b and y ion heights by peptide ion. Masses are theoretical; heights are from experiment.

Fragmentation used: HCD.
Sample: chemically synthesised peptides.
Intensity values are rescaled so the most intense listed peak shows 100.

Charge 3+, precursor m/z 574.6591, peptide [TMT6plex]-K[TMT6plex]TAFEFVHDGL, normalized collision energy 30
132.102 3 y1
189.123 2 y2
294.218 2 b1++
304.150 4 y3
344.742 2 b2++
380.260 4 b3++
441.209 20 y4
453.794 4 b4++
518.316 31 b5++
540.278 2 y5
591.850 91 b6++
641.384 100 b7++
709.913 6 b8++
1182.692 1 b6
1281.761 2 b7

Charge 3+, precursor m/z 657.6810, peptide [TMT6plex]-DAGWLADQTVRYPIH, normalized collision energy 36
156.077 100 y1
269.161 1 y2
345.197 4 b1
366.214 3 y3
416.234 6 b2
473.256 9 b3
600.312 2 y10++
659.335 25 b4
685.378 2 y5
721.883 12 b11++
772.419 8 b5
784.446 2 y6
803.415 7 b12++
843.456 4 b6
851.941 10 b13++
885.494 5 y7
908.483 7 b14++
958.483 6 b7
1128.580 2 y9
1199.617 3 y10

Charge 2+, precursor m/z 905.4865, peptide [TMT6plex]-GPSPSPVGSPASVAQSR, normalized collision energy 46
175.119 60 y1
262.151 17 y2
287.192 100 b1
384.244 16 b2
390.210 10 y3
461.247 21 y4
471.276 67 b3
480.249 3 y10++
560.315 12 y5
568.329 4 b4
647.347 12 y6
655.361 68 b5
718.384 5 y7
752.414 3 b6
762.394 3 y16++
815.437 35 y8
851.482 17 b7
902.469 8 y9
908.504 14 b8
959.490 22 y10
995.536 17 b9
1058.559 6 y11
1155.612 19 y12
1163.626 2 b11
1242.644 4 y13
1250.658 2 b12
1339.696 9 y14
1426.729 1 y15
1523.781 2 y16

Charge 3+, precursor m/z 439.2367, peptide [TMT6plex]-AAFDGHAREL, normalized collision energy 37
132.102 4 y1
261.145 2 y2
301.207 40 b1
313.174 33 y5++
341.685 13 y6++
372.244 100 b2
399.199 3 y7++
414.714 5 b6++
417.246 13 y3
450.232 2 b7++
472.733 1 y8++
488.283 96 y4
508.251 2 y9++
519.313 40 b3
528.283 1 b8++
625.342 15 y5
634.340 56 b4
682.363 20 y6
691.361 35 b5
797.390 9 y7
944.458 2 y8
1015.496 2 y9

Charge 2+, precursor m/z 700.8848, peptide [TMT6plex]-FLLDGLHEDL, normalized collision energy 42
132.102 6 y1
247.129 4 y2
377.239 51 b1
490.323 47 b2
513.230 10 y4
513.303 3 b7++
577.824 2 b8++
603.407 20 b3
626.314 1 y5
635.337 2 b9++
718.434 57 b4
775.455 100 b5
888.539 35 b6

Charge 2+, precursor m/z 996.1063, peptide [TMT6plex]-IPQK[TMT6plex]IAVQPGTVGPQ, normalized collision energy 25
244.129 14 y2
301.151 10 y3
343.254 37 b1
400.219 7 y4
501.267 3 y5
568.366 1 b3
604.910 7 b7++
655.341 70 y7
668.939 40 b8++
717.466 2 b9++
745.977 5 b10++
783.400 11 y8
796.500 40 b11++
824.983 10 y14++
846.035 100 b12++
874.545 52 b13++
882.468 2 y9
923.072 1 b14++
925.624 3 b4
953.505 2 y10
1038.708 7 b5
1109.745 6 b6
1208.813 18 b7
1336.872 43 b8
1490.946 2 b10
1591.994 3 b11
1648.958 8 y14
1691.062 2 b12
1748.083 2 b13

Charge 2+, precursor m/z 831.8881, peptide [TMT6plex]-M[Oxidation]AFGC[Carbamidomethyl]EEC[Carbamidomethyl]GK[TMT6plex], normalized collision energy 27
376.276 25 y1
377.206 100 b1
433.297 40 y2
448.243 54 b2
593.328 66 y3
595.311 45 b3
643.789 5 y9++
652.333 13 b4
722.370 48 y4
812.363 12 b5
851.413 26 y5
941.406 18 b6
1011.444 15 y6
1068.465 54 y7
1070.448 16 b7
1215.534 38 y8
1230.479 5 b8
1286.571 44 y9

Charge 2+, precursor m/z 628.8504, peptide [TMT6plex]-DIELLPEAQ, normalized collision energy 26
147.076 14 y1
218.114 15 y2
444.209 39 y4
458.281 1 b2
557.293 2 y5
587.324 6 b3
700.408 29 b4
813.492 100 b5
1039.587 15 b7
1110.624 11 b8

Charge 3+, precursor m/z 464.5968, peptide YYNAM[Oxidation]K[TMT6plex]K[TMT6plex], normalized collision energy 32
327.134 9 b2
367.270 14 y2++
376.276 20 y1
440.788 18 y3++
441.177 3 b3
476.307 41 y4++
533.328 100 y5++
614.860 22 y6++

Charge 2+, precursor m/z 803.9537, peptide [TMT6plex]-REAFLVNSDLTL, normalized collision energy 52
132.102 42 y1
233.150 32 y2
386.271 60 b1
473.290 28 b6++
515.314 31 b2
530.311 18 b7++
548.293 8 y5
586.351 48 b3
733.419 100 b4
846.503 42 b5
945.572 8 b6
1059.615 5 b7
1261.674 6 b9